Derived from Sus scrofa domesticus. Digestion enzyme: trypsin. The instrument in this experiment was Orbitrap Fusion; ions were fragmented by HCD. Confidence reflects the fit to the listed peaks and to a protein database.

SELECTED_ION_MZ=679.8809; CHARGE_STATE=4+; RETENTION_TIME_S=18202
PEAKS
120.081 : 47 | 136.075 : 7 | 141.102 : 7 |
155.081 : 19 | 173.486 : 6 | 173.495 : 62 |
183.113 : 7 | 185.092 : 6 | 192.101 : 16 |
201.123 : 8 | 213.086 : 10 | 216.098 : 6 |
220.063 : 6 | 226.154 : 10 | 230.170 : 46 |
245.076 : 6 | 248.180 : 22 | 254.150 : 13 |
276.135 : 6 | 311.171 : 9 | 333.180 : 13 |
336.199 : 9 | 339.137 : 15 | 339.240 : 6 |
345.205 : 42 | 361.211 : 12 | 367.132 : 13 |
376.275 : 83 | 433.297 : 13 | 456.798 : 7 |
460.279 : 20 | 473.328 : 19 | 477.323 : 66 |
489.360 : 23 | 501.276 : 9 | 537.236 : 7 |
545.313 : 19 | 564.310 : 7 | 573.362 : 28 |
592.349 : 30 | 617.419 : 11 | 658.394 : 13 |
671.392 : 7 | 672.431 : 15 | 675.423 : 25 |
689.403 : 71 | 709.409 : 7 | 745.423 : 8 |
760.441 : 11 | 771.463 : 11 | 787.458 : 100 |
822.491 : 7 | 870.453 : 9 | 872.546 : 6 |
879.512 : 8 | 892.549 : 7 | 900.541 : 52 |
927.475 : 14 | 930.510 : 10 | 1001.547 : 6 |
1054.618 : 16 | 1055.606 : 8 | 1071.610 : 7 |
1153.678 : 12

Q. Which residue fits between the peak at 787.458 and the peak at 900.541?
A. The distance between the peaks is 113.083, which fits the residue mass of leucine or isoleucine (L/I), 113.084.

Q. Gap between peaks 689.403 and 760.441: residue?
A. It works out to 71.038, which fits alanine (A) (residue mass 71.037).

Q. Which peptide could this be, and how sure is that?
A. [+229.1629]-MVLVDLPGVINTVTSGMAPDTK[+229.1629]
Confidence: confident
Runners-up: nothing close

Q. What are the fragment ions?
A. 155.081 is int(PG); 183.113 is int(TV-H2O); 185.092 is int(PD-CO); 201.123 is int(TV); 213.086 is int(PD); 216.098 is int(NT); 230.170 is tag ion; 254.150 is int(PGV); 336.199 is y4-H2O 2+; 345.205 is y4 2+; 361.211 is b1; 376.275 is y1; 460.279 is b2; 477.323 is y2; 573.362 is b3; 592.349 is y3; 671.392 is y4-H2O; 672.431 is b4; 689.403 is y4; 760.441 is y5; 787.458 is b5; 872.546 is a6; 900.541 is b6; 1054.618 is b8; 1153.678 is b9

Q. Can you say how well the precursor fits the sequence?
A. Theoretical m/z 679.8812; mass error -0.4 ppm.

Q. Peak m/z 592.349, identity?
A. Identity of m/z 592.349: y3 - the last 3 residues (DTK), charge 1+.